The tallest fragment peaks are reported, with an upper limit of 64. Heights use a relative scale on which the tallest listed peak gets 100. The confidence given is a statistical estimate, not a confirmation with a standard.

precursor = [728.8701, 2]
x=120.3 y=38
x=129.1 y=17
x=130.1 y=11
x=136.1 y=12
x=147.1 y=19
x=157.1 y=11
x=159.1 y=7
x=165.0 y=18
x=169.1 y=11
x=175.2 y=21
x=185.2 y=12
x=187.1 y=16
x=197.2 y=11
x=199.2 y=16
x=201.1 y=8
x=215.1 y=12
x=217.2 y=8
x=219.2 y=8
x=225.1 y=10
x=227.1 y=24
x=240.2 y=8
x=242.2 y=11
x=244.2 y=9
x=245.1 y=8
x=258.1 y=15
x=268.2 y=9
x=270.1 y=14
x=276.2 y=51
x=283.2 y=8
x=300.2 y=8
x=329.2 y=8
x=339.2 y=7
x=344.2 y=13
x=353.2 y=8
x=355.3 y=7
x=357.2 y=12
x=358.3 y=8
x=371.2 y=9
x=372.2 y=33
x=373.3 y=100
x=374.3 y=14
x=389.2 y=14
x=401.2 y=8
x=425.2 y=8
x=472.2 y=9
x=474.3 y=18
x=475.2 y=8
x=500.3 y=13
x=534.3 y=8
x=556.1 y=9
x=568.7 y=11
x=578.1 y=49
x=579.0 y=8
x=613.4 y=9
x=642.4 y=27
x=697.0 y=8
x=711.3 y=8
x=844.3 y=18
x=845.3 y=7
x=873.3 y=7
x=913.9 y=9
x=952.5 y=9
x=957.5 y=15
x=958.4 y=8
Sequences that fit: {"[Ammonia-loss]-QLFQLDSPATPEK": "99%"}
Mods: ammonia loss on the N-terminus; Mass error: +0.7 ppm; Cleavages seen: 9 of 12; Observed mass: 1455.726 Da; Order taken from the database: Q1-L2, D6-S7, P8-A9
Labelled peaks:
120.3,F immonium
129.1,y1-H2O
147.1,y1
197.2,a2
225.1,b2
258.1,y2-H2O
276.2,y2
344.2,a3
372.2,b3
373.3,y3
374.3,y3 13C
472.2,a4
474.3,y4
475.2,y4 13C
500.3,b4
613.4,b5
642.4,y6
844.3,y8
845.3,y8 13C
957.5,y9
958.4,y9 13C

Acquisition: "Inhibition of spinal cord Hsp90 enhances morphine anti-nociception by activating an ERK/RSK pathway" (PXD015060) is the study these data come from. The specimen is from Mus musculus. The sample: material: spinal cord lysate; extract: SDS-PAGE gel slice, in-gel trypsin digest. The peptides were measured on Orbitrap Fusion Lumos. Expect fragment mass errors of up to 0.5 m/z.